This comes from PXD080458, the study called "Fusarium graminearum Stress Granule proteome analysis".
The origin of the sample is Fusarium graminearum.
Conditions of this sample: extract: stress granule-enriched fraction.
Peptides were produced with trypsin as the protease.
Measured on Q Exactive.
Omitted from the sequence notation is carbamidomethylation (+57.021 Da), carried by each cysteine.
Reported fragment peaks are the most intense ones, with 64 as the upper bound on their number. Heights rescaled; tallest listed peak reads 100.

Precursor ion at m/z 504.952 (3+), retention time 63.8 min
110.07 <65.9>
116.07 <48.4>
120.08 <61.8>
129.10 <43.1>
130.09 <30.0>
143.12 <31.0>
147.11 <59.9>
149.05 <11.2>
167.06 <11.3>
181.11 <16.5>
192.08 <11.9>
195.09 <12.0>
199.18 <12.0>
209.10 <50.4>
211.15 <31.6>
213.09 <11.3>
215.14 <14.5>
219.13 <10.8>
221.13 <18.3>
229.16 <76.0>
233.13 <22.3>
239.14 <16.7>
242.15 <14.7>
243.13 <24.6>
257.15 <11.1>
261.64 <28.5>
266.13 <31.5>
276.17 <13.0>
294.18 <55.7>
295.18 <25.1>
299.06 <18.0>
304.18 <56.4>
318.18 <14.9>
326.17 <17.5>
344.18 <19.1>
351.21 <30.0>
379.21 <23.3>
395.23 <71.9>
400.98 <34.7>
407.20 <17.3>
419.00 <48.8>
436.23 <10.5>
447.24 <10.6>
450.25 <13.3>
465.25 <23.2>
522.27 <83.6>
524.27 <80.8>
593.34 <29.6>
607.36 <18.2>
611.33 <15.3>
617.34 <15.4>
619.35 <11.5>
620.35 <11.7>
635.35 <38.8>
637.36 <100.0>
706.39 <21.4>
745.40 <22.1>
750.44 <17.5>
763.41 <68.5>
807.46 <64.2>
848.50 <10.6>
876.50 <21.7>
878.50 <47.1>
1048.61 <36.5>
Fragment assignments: 110.07 imm. H, 116.07 a1, 120.08 imm. F, 129.10 y1-H2O, 130.09 y1-NH3, 147.11 y1, 181.11 internal AH-CO, 195.09 internal HG, 209.10 internal AH, 215.14 internal LE-CO, 229.16 a2, 233.13 b4^2, 239.14 b2-H2O, 242.15 internal GLA, 243.13 internal LE, 257.15 b2, 261.64 b5^2, 266.13 internal AHG, 276.17 y2-H2O, 294.18 y2, 318.18 b6^2, 326.17 internal LET-H2O, 344.18 internal LET, 379.21 internal IAHG, 395.23 y3, 447.24 b4-H2O, 465.25 b4, 522.27 b5, 524.27 y4, 593.34 y11^2, 607.36 a6, 617.34 b6-H2O, 619.35 y5-H2O, 635.35 b6, 637.36 y5, 706.39 b7, 745.40 b8-H2O, 750.44 y6, 763.41 b8, 807.46 y7, 848.50 a9, 876.50 b9, 878.50 y8, 1048.61 y10
Match: (+42.01)-TIAHGLAGLLETFK 85%
Mods: acetylation on the N-terminus | Formula: C70H113N17O20 | Calculated mass: 1511.8348 Da | Share of listed intensity explained: 78% | Cleavages seen: 12 of 13 | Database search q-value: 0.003 | Neutral mass: 1511.834 Da